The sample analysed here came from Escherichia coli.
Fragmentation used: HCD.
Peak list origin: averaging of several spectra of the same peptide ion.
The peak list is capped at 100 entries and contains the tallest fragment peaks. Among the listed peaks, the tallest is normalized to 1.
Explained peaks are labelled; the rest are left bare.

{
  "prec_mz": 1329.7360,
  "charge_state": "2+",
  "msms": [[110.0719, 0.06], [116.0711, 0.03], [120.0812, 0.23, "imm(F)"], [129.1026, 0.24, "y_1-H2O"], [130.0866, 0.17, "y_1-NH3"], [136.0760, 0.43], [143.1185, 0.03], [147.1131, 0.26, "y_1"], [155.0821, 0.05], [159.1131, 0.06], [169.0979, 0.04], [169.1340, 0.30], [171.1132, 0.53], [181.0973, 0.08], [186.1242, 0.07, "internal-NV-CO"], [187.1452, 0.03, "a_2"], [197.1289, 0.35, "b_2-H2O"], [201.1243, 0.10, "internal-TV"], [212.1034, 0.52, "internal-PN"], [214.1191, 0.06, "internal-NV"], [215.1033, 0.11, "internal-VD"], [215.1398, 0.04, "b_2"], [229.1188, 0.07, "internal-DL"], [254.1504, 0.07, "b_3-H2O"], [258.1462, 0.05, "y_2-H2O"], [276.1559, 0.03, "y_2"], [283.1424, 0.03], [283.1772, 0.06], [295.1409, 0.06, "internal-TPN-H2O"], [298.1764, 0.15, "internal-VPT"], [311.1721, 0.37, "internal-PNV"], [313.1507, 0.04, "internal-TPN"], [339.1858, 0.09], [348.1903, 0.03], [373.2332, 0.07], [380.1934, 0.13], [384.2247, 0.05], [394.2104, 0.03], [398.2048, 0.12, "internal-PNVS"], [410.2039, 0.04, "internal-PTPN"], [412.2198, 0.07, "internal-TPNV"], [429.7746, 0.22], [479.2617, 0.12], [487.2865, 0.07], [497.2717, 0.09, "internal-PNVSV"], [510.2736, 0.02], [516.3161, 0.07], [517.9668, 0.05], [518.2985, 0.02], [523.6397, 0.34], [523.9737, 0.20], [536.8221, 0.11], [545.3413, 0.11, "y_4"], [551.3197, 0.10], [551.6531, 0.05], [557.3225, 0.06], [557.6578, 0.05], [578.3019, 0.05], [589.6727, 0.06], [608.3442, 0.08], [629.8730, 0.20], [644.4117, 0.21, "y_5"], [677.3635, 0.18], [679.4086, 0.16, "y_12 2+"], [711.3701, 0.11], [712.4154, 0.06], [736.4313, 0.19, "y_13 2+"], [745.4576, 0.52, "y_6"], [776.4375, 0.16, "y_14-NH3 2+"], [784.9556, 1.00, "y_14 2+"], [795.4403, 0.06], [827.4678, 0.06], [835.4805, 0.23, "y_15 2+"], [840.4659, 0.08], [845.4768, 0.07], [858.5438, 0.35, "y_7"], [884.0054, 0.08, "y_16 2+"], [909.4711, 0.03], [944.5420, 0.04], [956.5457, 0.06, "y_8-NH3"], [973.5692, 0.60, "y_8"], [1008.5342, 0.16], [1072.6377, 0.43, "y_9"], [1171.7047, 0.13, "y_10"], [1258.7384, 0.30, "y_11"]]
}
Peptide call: LTGM(+15.99)AFRVPTPNVSVVDLTVRLEK
Assignment confidence: 0.99
Modified residues: oxidation on M4
Monoisotopic mass: 2657.4575 Da
Share of listed intensity explained: 62%
Bonds covered: 16 of 23
Protein match: Glyceraldehyde-3-phosphate dehydrogenase A (gapA, P0A9B2)
Residues: 226-249
Taxon: Escherichia coli
Residues whose order the peaks leave open: L1-T2, G3-V8, R21-L22